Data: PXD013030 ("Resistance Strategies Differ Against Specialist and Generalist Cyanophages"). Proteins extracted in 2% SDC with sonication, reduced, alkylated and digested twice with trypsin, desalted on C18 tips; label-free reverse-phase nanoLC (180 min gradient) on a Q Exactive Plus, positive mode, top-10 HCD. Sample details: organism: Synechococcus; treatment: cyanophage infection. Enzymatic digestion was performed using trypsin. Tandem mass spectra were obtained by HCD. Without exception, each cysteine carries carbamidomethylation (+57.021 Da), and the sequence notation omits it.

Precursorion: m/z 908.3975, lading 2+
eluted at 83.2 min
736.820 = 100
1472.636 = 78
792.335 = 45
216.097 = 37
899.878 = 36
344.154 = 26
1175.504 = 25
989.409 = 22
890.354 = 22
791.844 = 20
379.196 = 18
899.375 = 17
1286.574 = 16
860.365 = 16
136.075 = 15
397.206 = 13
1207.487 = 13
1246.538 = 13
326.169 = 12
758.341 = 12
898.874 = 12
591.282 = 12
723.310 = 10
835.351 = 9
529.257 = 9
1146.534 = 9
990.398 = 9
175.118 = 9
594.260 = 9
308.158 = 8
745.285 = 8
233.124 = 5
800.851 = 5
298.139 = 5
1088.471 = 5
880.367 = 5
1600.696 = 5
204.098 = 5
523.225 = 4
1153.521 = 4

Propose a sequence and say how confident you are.
#1 SQQPDASIEHEASTCR	0.99

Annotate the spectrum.
175.12 y1
216.10 b2
344.15 b3
523.23 y4
594.26 y5
723.31 y6
736.82 y13^2
791.84 y14-H2O^2
792.34 y14-NH3^2
800.85 y14^2
860.37 y7
899.88 parent-NH3^2
989.41 y8
1472.64 y13
1600.70 y14